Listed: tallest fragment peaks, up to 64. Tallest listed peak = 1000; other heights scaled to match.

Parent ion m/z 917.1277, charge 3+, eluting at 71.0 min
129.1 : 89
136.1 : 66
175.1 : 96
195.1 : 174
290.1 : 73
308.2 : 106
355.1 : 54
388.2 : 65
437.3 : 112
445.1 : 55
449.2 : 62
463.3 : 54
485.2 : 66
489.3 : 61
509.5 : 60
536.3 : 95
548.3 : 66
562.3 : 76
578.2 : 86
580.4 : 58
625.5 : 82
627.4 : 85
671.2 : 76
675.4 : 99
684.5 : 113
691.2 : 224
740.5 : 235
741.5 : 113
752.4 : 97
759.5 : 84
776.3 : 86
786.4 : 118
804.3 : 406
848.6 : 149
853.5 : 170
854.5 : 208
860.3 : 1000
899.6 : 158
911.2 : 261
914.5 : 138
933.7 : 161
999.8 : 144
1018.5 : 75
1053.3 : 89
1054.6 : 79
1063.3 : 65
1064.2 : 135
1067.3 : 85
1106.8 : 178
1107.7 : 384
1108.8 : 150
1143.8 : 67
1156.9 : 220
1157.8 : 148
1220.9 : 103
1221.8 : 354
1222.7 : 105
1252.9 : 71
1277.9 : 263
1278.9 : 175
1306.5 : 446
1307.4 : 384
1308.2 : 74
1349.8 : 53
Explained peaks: 175.1 = y1 +R, 684.5 = y12^2+, 999.8 = y18^2+, 1064.2 = y19^2+ +E, 1107.7 = y20^2+ +S, 1221.8 = y22^2+ +EV, 1306.5 = y24^2+ +GL, 195.1 = b2 +HG, 308.2 = b3 +L, 437.3 = b4 +E, 536.3 = b5 +V, 752.4 = b7 +SE, 1053.3 = b10 +MAV, 740.5 = b14^2+, 1349.8 = y12-H2O, 675.4 = y12-H2O^2+, 290.1 = b3-H2O, 911.2 = precursor-H2O^3+
Matches:
1) HGLEVSEMAVSELPGNPN[Deamidated]AVWTVRR - 45%
2) HGLEVSEMAVSELPGN[Deamidated]PNAVWTVRR - 15%
3) another sequence or form - 40%
Neutral mass: 2748.361 Da

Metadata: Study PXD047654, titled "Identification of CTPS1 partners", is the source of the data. The sample material stems from Homo sapiens. Sample details: strain: HEK293T; material: cells; extract: GFP-Trap immunoprecipitate, on-bead tryptic digest. Protease: trypsin. Measured on Orbitrap Fusion (HCD). The fragment scans are low resolution (about ±0.5 m/z).